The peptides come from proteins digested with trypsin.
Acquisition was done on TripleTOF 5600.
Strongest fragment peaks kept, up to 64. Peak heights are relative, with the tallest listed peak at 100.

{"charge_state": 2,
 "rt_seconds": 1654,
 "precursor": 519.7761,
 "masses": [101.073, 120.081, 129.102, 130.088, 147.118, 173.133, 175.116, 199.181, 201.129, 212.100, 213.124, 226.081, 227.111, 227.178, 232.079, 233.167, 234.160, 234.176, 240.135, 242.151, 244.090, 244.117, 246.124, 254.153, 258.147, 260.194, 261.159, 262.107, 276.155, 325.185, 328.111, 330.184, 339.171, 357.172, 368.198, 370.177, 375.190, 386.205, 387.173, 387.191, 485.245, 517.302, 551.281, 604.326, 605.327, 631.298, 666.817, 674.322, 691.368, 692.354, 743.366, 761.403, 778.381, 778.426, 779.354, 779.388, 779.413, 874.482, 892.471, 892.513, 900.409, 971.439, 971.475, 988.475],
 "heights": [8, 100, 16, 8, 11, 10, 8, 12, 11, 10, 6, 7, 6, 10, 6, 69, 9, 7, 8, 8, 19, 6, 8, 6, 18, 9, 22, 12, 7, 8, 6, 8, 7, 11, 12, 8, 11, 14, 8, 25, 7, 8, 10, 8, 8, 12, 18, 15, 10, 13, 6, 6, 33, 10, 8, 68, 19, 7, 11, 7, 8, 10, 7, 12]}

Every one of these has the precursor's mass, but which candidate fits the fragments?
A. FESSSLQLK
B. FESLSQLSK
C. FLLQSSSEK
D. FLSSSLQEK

The answer is D, FLSSSLQEK. Per candidate, the matched b and y ions number 2 for A, 0 for B, 3 for C and 6 for D.

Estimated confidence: high
What each peak is: imm F 120.081, y(1)-H2O 129.102, y(1)-NH3 130.088, a(2) 233.167, y(2)-H2O 258.147, b(2) 261.159, y(2) 276.155, b(3)-H2O 330.184, y(3)-H2O 386.205, y(3)-NH3 387.191, y(4) 517.302, y(5) 604.326, y(6) 691.368, y(7) 778.381